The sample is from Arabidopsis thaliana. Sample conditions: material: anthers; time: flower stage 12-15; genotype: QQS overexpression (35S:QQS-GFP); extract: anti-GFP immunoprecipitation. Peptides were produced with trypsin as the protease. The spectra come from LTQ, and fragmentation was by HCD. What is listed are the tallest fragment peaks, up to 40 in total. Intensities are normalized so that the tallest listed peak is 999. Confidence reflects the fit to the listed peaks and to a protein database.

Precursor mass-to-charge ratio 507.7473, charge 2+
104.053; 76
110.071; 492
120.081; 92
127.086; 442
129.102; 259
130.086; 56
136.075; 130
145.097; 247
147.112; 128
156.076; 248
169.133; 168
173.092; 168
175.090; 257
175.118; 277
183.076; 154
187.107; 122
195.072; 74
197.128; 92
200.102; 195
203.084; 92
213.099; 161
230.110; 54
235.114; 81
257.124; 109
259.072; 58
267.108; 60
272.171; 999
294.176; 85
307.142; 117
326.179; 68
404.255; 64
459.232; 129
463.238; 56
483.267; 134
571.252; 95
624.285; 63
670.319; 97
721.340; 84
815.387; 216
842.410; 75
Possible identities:
1) TATAVTYC[+57.0215]K (90%)
PTMs: carbamidomethylation on C8; Molecular formula: C43H71N11O15S; Intensity explained: 21%; Bonds covered: 5 of 8; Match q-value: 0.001; Organism: Arabidopsis thaliana; Observed mass: 1013.480 Da; Order not shown by the fragments: T1-A2, T3-A4, T6-Y7
Annotated peaks: y1-H2O 129.102, y1-NH3 130.086, Y immonium 136.075, a2 145.097, y1 147.112, b2 173.092, y2 307.142, y4 571.252, y5 670.319, y7 842.410